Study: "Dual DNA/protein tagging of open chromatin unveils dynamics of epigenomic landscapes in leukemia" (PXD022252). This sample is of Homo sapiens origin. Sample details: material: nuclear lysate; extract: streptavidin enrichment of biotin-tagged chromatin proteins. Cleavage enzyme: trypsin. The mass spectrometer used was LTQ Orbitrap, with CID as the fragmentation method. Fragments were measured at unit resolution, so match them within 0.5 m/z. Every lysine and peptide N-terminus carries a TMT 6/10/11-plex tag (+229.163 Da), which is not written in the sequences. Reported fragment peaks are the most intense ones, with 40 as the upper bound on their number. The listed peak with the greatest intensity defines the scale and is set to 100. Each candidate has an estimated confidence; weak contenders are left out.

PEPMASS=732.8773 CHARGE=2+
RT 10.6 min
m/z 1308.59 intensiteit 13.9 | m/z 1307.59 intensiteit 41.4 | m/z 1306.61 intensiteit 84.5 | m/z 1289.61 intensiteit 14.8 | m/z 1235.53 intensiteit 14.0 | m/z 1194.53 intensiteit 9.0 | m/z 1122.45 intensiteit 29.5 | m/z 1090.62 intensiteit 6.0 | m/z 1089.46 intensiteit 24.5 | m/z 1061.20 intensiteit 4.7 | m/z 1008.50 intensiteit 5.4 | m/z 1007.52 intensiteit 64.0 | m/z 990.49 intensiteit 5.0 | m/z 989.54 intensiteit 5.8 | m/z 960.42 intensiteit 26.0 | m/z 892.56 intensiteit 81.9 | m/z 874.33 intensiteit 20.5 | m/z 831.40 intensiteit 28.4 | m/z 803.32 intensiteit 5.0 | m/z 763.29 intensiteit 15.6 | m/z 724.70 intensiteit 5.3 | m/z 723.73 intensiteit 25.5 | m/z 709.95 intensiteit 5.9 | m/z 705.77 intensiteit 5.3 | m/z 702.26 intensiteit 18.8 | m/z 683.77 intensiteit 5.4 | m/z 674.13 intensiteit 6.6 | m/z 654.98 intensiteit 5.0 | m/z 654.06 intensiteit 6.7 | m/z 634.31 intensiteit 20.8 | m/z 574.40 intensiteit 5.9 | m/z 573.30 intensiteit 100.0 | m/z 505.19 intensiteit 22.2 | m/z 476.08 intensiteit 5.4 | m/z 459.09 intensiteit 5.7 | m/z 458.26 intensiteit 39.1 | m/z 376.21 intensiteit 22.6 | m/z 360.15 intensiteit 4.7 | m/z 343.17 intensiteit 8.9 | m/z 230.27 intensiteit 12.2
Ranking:
1. LDDEEEEK: 99%
Monoisotopic mass: 1463.7397 Da | Mass error: +0.2 ppm | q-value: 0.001 | Taxon: Homo sapiens | Measured neutral mass: 1463.740 Da
Peaks accounted for:
- 376.21: y_1
- 505.19: y_2
- 634.31: y_3
- 763.29: y_4
- 892.56: y_5
- 1007.52: y_6
- 1122.45: y_7
- 343.17: b_1
- 458.26: b_2
- 573.30: b_3
- 702.26: b_4
- 831.40: b_5
- 960.42: b_6
- 1089.46: b_7
- 874.33: y_5-18
- 989.54: y_6-18
- 803.32: a_5
- 723.73: precursor-18(2+)
- 459.09: b_2+i
- 574.40: b_3+i
- 1008.50: y_6+i
- 1090.62: b_7+i